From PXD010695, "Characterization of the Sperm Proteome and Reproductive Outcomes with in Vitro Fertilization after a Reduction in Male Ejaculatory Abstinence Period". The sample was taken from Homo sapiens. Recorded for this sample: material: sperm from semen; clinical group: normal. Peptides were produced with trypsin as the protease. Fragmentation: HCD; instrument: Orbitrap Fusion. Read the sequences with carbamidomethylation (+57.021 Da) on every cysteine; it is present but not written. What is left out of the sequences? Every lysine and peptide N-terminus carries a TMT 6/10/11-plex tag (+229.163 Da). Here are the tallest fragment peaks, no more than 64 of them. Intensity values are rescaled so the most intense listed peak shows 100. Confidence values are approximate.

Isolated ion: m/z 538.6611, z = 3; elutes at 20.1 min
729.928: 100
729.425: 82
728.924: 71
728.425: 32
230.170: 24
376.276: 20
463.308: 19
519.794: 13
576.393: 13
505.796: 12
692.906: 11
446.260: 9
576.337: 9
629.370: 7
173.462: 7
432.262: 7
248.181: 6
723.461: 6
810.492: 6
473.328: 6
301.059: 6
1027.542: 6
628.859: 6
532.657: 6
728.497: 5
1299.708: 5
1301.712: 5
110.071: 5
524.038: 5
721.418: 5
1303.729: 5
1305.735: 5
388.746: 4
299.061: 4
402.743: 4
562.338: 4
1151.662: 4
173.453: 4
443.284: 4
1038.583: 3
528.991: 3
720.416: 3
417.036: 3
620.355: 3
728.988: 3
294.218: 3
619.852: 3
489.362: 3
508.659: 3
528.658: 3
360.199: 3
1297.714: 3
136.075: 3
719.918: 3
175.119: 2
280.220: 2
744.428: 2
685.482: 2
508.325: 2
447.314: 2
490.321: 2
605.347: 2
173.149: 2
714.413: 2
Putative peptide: KGCSFLSK [confident, 99%]
Calculated monoisotopic mass: 1612.9579 Da; Intensity explained: 25%; Backbone bonds with an ion: 6 of 7; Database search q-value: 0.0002; Protein's organism: Homo sapiens; Order not shown by the fragments: G2-C3
Labelled peaks:
  230.170 whole tag
  294.218 b1^2
  376.276 y1
  402.743 b3^2
  446.260 b4^2
  463.308 y2
  519.794 b5^2
  532.657 precursor-H2O^3
  576.337 b6^2
  576.393 y3
  619.852 b7^2
  620.355 b7^2 isotope
  723.461 y4
  810.492 y5
  1027.542 y7
  1038.583 b5
  1151.662 b6